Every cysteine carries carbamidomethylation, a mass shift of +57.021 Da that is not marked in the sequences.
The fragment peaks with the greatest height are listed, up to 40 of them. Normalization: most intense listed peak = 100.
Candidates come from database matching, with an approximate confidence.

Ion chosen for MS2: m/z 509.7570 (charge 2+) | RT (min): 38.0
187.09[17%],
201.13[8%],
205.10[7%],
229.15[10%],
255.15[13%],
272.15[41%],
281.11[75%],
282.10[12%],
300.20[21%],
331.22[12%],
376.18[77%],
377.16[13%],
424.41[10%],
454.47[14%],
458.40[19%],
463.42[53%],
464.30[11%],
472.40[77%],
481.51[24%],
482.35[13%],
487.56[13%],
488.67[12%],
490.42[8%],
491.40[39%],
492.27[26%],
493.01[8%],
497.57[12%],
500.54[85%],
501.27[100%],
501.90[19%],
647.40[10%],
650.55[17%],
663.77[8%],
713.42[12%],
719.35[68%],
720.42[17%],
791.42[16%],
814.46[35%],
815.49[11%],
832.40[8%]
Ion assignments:
| m/z | ion |
|---|---|
| 205.10 | y2 |
| 719.35 | y6 |
| 832.40 | y7 |
| 300.20 | b2 |
| 463.42 | b3 |
| 713.42 | b5 |
| 814.46 | b6 |
| 472.40 | b7²⁺ |
| 187.09 | y2-H2O |
| 272.15 | a2 |
| 500.54 | parent-H2O²⁺ |
| 464.30 | b3 M+1 |
| 720.42 | y6 M+1 |
| 815.49 | b6 M+1 |
Assignment: WIYHLTEG
Confidence in the match: almost certain, 99%
Modified residues: none | Elemental formula: C49H67N11O13 | Monoisotopic mass: 1017.4920 Da | Precursor mass error: +7.3 ppm | Backbone bonds with an ion: 6 of 7 | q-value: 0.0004 | Observed mass: 1017.499 Da | Peptide ends: one end was not made by the enzyme | Order not fixed by the main ion series: H4-L5

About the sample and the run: Experimental condition: run type: standard; material: synthetic tryptic peptide pool. Peptides were fragmented with CID and the spectra were recorded on Orbitrap Fusion ETD. The fragment scans are low resolution (about ±0.5 m/z). The sample consists of synthetic peptides.